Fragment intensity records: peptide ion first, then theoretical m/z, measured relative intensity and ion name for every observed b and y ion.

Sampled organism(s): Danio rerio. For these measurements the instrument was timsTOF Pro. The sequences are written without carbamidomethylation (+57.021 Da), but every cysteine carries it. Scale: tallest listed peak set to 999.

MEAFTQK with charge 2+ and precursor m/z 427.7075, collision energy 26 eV
261.090, 348 [b2]
275.171, 111 [y2]
332.127, 85 [b3]
376.219, 999 [y3]
523.287, 314 [y4]
594.325, 684 [y5]
708.302, 33 [b6]
723.367, 540 [y6]

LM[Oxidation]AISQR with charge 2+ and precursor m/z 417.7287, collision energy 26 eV
332.164, 411 [b3]
390.210, 400 [y3]
503.294, 458 [y4]
574.331, 999 [y5]
721.366, 611 [y6]

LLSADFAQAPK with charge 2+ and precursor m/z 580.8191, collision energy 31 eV
227.175, 537 [b2]
244.166, 999 [y2]
314.207, 537 [b3]
315.203, 860 [y3]
443.261, 574 [y4]
500.271, 426 [b5]
514.298, 786 [y5]
661.367, 370 [y6]
718.377, 398 [b7]
776.394, 518 [y7]
847.431, 453 [y8]
917.473, 83 [b9]
934.463, 629 [y9]
1047.547, 102 [y10]

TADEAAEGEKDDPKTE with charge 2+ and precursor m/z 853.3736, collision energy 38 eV
249.108, 304 [y2]
288.119, 253 [b3]
377.203, 178 [y3]
417.162, 190 [b4]
474.256, 999 [y4]
488.199, 327 [b5]
559.236, 126 [b6]
589.283, 126 [y5]
688.278, 52 [b7]
704.310, 304 [y6]
745.300, 138 [b8]
832.405, 115 [y7]
874.342, 109 [b9]
961.447, 103 [y8]
1018.469, 207 [y9]
1117.464, 115 [b11]
1147.511, 264 [y10]
1218.548, 52 [y11]
1232.491, 52 [b12]
1289.586, 333 [y12]

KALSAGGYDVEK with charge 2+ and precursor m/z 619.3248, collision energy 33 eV
200.139, 36 [b2]
276.155, 240 [y2]
313.223, 236 [b3]
375.224, 353 [y3]
400.255, 225 [b4]
471.293, 228 [b5]
490.251, 257 [y4]
528.314, 140 [b6]
585.336, 191 [b7]
653.314, 133 [y5]
710.336, 217 [y6]
748.399, 118 [b8]
767.357, 528 [y7]
838.394, 433 [y8]
863.426, 448 [b9]
925.426, 999 [y9]
962.494, 257 [b10]
1038.510, 315 [y10]
1091.537, 191 [b11]
1109.547, 48 [y11]

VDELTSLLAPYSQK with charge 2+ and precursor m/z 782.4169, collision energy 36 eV
344.145, 928 [b3]
362.203, 357 [y3]
457.229, 776 [b4]
525.267, 375 [y4]
558.277, 660 [b5]
622.320, 972 [y5]
645.309, 303 [b6]
693.357, 999 [y6]
758.393, 410 [b7]
806.441, 945 [y7]
871.477, 107 [b8]
919.525, 89 [y8]
942.514, 312 [b9]
1006.557, 232 [y9]
1107.604, 303 [y10]
1220.688, 268 [y11]

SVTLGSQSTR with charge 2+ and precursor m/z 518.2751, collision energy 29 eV
276.167, 609 [y2]
288.155, 792 [b3]
363.199, 999 [y3]
401.239, 425 [b4]
458.261, 287 [b5]
491.257, 528 [y4]
578.289, 471 [y5]
635.311, 517 [y6]
748.395, 390 [y7]
849.442, 632 [y8]
861.431, 115 [b9]

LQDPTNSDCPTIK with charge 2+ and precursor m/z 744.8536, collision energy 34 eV
242.150, 999 [b2]
357.177, 740 [b3]
458.297, 740 [y4]
618.328, 462 [y5]
733.355, 333 [y6]
756.352, 204 [b7]
820.387, 426 [y7]
934.430, 166 [y8]
1132.530, 351 [y10]
1247.557, 740 [y11]

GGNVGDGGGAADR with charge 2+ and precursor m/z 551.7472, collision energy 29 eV
229.093, 117 [b3]
290.146, 133 [y2]
328.162, 70 [b4]
361.183, 125 [y3]
385.183, 127 [b5]
432.220, 68 [y4]
489.242, 101 [y5]
500.210, 156 [b6]
546.263, 200 [y6]
557.231, 75 [b7]
603.284, 419 [y7]
614.253, 47 [b8]
671.274, 112 [b9]
718.311, 341 [y8]
742.311, 70 [b10]
775.333, 999 [y9]
874.401, 148 [y10]
988.444, 99 [y11]
1045.466, 52 [y12]

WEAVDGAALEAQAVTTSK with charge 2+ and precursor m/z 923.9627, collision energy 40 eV
316.129, 624 [b2]
335.193, 412 [y3]
387.166, 275 [b3]
436.240, 575 [y4]
486.235, 237 [b4]
535.309, 599 [y5]
601.262, 999 [b5]
606.346, 462 [y6]
734.404, 450 [y7]
800.357, 400 [b8]
805.441, 724 [y8]
913.441, 687 [b9]
1042.484, 225 [b10]
1047.568, 137 [y10]
1246.664, 112 [y13]
1361.691, 612 [y14]

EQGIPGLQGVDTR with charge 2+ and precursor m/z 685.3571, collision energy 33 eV
258.108, 46 [b2]
276.167, 253 [y2]
315.130, 119 [b3]
391.194, 84 [y3]
428.214, 195 [b4]
525.267, 191 [b5]
547.283, 180 [y5]
582.288, 103 [b6]
675.342, 188 [y6]
695.372, 38 [b7]
788.426, 96 [y7]
823.431, 153 [b8]
845.448, 46 [y8]
880.452, 77 [b9]
942.500, 999 [y9]
979.521, 100 [b10]
1055.584, 42 [y10]
1112.606, 54 [y11]